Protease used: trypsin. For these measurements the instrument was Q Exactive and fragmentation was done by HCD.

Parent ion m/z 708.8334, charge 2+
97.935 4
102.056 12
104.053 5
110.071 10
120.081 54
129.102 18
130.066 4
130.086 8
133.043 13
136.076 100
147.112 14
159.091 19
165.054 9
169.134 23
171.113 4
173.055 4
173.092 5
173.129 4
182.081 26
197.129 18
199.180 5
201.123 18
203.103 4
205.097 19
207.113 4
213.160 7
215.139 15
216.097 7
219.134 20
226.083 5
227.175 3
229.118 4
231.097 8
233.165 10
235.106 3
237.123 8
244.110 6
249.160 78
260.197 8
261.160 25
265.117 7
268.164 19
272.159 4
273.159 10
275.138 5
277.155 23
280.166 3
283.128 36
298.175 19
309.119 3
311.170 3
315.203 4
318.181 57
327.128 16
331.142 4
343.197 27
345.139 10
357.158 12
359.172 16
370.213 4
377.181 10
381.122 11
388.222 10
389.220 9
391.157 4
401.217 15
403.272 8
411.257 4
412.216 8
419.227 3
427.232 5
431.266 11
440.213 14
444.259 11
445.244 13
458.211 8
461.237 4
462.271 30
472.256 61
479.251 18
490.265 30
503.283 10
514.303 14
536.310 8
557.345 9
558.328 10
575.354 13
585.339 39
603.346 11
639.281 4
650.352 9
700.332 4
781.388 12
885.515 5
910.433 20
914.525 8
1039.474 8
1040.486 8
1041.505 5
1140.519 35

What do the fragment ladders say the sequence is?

The precursor ion (m/z 708.8334, charge 2+) has a neutral mass of 1415.652 Da.

Reading from the C-terminal end, the y series starts at water plus a proton (19.018):
y1 147.112: +128.094 = K
y2 260.197: +113.085 = L/I
y4 503.283: +243.086 = maybe D + Q, or E + N, or G + W; order not shown
y5 650.352: +147.069 = F
y6 781.388: +131.036 = M
y7 910.433: +129.045 = E
y8 1039.474: +129.041 = E
y9 1140.519: +101.045 = T
From the last y ion to the intact peptide (MH+): 276.14 = maybe L/I + Y; order not shown

That gives {276.14}TEEMF{243.086}LK; these steps do not settle the rest. L = Leu or Ile.

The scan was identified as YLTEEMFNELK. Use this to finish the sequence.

The gap of 276.14 is YL, calculated 276.147.
The gap of 243.086 is NE, calculated 243.086.
Calculated mass 1415.664 Da; observed 1415.652 Da.

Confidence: 0.90
What each peak is: 102.056 = Imm-E; 104.053 = Imm-M; 120.081 = Imm-F; 129.102 = y1-H2O+; 130.086 = y1-NH3+; 136.076 = Imm-Y; 147.112 = y1+; 249.160 = a2+; 260.197 = y2+; 277.155 = b2+; 503.283 = y4+; 650.352 = y5+; 700.332 = precursor-NH3++; 781.388 = y6+; 910.433 = y7+; 1039.474 = y8+; 1040.486 = y8+ isotope; 1140.519 = y9+